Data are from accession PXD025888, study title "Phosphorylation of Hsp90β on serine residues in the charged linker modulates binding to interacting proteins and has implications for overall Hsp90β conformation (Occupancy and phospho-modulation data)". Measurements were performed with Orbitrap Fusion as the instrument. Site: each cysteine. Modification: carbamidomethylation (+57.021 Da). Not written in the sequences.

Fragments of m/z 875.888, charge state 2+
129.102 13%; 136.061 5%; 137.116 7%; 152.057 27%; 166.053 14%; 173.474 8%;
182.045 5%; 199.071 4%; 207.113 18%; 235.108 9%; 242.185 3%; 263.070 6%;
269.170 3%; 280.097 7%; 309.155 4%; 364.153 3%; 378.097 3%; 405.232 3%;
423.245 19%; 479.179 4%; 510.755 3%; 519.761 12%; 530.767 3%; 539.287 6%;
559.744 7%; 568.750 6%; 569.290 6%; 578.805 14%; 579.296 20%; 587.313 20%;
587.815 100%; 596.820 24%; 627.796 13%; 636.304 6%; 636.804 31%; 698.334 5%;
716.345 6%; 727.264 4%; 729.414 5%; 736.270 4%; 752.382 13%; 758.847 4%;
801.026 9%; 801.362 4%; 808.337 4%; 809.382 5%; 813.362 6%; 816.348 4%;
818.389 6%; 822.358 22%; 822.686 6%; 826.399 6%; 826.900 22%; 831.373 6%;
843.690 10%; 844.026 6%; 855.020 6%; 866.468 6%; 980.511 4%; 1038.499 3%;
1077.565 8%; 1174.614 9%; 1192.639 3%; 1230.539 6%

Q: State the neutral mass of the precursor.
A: A neutral mass of 1749.761 Da follows from (m/z − 1.00728) × 2.

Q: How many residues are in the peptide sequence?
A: Residues: 15.

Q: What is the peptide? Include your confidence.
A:
  SFEDPPNHAR[+10.0083]S[+79.9663]PGNK[+8.0142] | near certain

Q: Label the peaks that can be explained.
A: y1-H2O at 137.116 | a2 at 207.113 | b2 at 235.108 | y2 at 269.170 | int(PPN) at 309.155 | b3 at 364.153 | y4-H2O at 405.232 | y4 at 423.245 | b4 at 479.179 | y10-H3PO4^2+ at 539.287 | y11-H3PO4^2+ at 587.815 | y11-H2O^2+ at 627.796 | y11^2+ at 636.804 | y7-H3PO4 at 729.414 | y13^2+ at 758.847 | y7-H2O at 809.382 | precursor-H3PO4^2+ at 826.900 | y8-H3PO4 at 866.468 | y9-H3PO4 at 980.511 | y10-H3PO4 at 1077.565 | y11-H3PO4 at 1174.614 | b11-H3PO4 at 1230.539